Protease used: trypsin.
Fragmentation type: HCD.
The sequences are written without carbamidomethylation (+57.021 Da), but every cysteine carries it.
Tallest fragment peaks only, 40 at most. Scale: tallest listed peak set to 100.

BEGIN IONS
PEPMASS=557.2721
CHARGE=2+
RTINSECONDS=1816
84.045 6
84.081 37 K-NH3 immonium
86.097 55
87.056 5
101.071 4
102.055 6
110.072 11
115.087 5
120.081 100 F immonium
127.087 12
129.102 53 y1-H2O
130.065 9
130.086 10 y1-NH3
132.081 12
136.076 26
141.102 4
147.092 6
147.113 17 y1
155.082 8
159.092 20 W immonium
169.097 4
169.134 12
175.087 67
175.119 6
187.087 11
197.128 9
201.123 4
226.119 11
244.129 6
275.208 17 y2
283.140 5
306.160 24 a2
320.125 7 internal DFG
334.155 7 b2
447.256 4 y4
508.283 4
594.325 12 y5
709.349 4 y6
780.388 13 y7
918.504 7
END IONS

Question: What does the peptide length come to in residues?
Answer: 9 residues long.

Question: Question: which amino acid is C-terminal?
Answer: Lysine (K)

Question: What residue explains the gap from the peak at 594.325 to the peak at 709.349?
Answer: The residue mass of aspartate (D) is 115.027, which matches the gap of 115.024.

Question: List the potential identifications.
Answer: FWADFGDKK
Conf.: 99%

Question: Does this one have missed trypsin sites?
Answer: 1: after K8.